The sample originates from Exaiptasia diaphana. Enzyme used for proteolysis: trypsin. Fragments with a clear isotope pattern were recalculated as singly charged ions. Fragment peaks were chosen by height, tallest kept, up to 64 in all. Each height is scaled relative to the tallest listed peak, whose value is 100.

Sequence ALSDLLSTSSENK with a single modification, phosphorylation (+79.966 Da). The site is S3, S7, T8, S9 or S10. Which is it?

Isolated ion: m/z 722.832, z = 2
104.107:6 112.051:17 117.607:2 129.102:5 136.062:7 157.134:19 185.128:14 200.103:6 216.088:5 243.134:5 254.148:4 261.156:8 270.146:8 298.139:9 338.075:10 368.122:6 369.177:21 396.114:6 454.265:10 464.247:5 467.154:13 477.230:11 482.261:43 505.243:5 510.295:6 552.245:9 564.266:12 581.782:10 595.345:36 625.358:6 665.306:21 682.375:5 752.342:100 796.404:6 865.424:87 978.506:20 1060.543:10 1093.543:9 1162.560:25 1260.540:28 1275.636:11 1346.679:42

The signal assigned to y7 at 752.342, y8 at 865.424 and y9 at 978.506 is compatible with S3 and not with S7. The fragment evidence, y6 at 665.306, y7 at 752.342 and y8 at 865.424, agrees with S3 but not with T8. S3 accounts for y6 at 665.306, y7 at 752.342 and y8 at 865.424, which S9 cannot do. The modification is placed on S3, which gives ALS[Phospho]DLLSTSSENK.

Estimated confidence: high
Identified fragments: 261.156 y2 | 477.230 y4 | 564.266 y5 | 665.306 y6 | 752.342 y7 | 865.424 y8 | 978.506 y9 | 1093.543 y10 | 1260.540 y11 | 185.128 b2 | 467.154 b4 | 129.102 y1-H2O | 1162.560 y11-H3PO4 | 581.782 y11-H3PO4++ | 1275.636 y12-H3PO4 | 254.148 b3-H3PO4 | 369.177 b4-H3PO4 | 482.261 b5-H3PO4 | 595.345 b6-H3PO4 | 682.375 b7-H3PO4 | 157.134 a2 | 396.114 internal LS[Phospho]D